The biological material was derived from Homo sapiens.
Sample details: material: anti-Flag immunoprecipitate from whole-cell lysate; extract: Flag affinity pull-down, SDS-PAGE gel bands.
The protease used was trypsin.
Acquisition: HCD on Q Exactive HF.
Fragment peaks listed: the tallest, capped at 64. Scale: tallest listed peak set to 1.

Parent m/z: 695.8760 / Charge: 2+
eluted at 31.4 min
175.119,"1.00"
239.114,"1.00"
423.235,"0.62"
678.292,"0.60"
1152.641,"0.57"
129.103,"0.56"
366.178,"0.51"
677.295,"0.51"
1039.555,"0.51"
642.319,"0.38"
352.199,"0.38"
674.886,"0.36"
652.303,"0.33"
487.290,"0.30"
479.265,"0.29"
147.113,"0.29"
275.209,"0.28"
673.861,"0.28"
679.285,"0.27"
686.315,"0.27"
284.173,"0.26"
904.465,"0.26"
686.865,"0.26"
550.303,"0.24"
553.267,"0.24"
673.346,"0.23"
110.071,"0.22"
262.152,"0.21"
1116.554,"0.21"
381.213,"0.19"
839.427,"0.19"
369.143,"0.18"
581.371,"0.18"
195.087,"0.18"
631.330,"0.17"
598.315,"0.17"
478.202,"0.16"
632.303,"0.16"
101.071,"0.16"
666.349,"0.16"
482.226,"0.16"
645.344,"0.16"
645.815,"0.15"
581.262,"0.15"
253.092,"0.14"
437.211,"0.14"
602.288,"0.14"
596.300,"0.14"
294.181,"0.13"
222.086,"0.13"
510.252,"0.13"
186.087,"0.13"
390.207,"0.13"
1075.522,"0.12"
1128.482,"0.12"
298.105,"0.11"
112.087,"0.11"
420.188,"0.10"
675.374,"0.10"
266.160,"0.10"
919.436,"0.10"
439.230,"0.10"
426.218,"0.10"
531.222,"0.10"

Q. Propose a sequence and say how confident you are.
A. THLSLSHQPDKK (0.99)

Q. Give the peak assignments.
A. Q immonium at 101.071, H immonium at 110.071, y1-H2O at 129.103, y1 at 147.113, b2 at 239.114, y2 at 275.209, b3 at 352.199, b4 at 439.230, int HQPD at 478.202, y4 at 487.290, y5-NH3 at 598.315, y11++ at 645.344, precursor-H2O++ at 686.865, y7 at 839.427, b8 at 904.465, y9 at 1039.555, b10 at 1116.554, y10 at 1152.641

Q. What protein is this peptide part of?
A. Monofunctional C1-tetrahydrofolate synthase, mitochondrial (MTHFD1L, Q6UB35), residues 910 to 921.